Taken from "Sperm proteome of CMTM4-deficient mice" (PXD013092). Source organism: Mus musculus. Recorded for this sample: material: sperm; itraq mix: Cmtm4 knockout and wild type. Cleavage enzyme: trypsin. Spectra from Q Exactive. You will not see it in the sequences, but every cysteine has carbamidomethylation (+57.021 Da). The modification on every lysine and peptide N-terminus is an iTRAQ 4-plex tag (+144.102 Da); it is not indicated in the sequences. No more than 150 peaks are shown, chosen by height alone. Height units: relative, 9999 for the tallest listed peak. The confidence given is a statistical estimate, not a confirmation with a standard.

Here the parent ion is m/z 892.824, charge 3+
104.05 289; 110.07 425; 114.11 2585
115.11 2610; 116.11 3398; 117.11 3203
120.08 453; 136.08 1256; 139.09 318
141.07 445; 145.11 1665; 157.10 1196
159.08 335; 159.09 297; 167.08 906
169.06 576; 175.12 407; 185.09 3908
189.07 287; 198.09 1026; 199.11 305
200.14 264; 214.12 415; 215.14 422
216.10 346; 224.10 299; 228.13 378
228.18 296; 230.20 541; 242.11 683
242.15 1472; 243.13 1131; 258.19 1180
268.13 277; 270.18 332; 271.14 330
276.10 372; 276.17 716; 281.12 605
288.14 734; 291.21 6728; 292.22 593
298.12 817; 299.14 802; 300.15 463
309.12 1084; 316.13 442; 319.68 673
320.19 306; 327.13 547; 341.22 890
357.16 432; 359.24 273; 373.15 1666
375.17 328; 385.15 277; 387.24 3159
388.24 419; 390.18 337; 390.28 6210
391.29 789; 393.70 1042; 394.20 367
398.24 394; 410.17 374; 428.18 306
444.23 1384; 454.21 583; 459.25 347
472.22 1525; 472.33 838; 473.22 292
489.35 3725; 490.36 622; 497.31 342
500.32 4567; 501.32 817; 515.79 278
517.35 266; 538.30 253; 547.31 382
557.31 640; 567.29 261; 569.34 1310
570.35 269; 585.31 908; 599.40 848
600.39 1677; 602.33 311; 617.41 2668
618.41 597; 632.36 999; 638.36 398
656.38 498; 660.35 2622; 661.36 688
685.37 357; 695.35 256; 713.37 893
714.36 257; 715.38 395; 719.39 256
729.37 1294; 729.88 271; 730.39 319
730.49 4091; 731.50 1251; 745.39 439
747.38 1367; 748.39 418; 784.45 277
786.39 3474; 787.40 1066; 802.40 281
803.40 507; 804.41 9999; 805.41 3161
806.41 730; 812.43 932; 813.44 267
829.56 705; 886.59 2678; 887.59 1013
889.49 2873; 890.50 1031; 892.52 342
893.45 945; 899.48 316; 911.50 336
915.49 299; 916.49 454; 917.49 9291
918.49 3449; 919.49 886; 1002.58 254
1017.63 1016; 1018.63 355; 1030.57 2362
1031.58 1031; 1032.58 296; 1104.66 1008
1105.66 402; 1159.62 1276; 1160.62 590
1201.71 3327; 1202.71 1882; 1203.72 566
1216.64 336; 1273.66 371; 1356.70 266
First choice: IELCSGLLEGGTTPSMGVLQVVK
Probability: 99%
Elemental formula: C111[13C]6H202N28[15N]2O36S2; Bond coverage: 21 of 22; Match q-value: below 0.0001; Source protein: Copper homeostasis protein cutC homolog (Cutc, Q9D8X1); Protein's organism: Mus musculus; Measured neutral mass: 2675.450 Da
Identified fragments: y1 (291.21), y2 (390.28), y3 (489.35), y4 (617.41), y5 (730.49), y6 (829.56), y7 (886.59), y8 (1017.63), y9 (1104.66), y10 (1201.71), b1 (258.19), b2 (387.24), b3 (500.32), b4 (660.35), b5 (747.38), b6 (804.41), b7 (917.49), b8 (1030.57), b9 (1159.62), b10 (1216.64), b11 (1273.66), y4-H2O (599.40), y4-NH3 (600.39), b5-H2O (729.37), b6-H2O (786.39), b7-H2O (899.48), b12-H2O (1356.70), a1 (230.20), a2 (359.24), a3 (472.33), a4 (632.36), a5 (719.39), a7 (889.49), a8 (1002.58), int(GT-H2O) (141.07), int(GV) (157.10), int(GT) (159.08), int(PS-H2O) (167.08), int(PS) (185.09), int(MG) (189.07), int(GGT-H2O) (198.09), int(TP) (199.11), int(QV-CO) (200.14), int(EL-CO) (215.14), int(GGT) (216.10), int(QV) (228.13), int(LQ) (242.15), int(EL) (243.13), int(GVL) (270.18), int(SMG) (276.10), int(MGV) (288.14), int(PSM-H2O) (298.12), int(LEG) (300.15), int(PSM) (316.13), int(VLQ) (341.22), int(PSMG) (373.15), int(SMGV) (375.17), int(GVLQ) (398.24), int(PSMGV) (472.22), int(PSMGVL) (585.31), immonium M (104.05), whole tag (145.11), reporter ion (114.11), reporter ion (115.11), reporter ion (116.11), reporter ion (117.11), y1 13C (292.22), b2 13C (388.24), y2 13C (391.29), int(PSMGV) 13C (473.22), y3 13C (490.36), b3 13C (501.32), y4 13C (618.41), b4 13C (661.36), y5 13C (731.50), b5 13C (748.39), b6-H2O 13C (787.40), b6 13C (805.41), b6 13C2 (806.41), y7 13C (887.59), a7 13C (890.50), b7 13C (918.49), b7 13C2 (919.49), y8 13C (1018.63), b8 13C (1031.58), b8 13C2 (1032.58), y9 13C (1105.66), b9 13C (1160.62), y10 13C (1202.71), y10 13C2 (1203.72)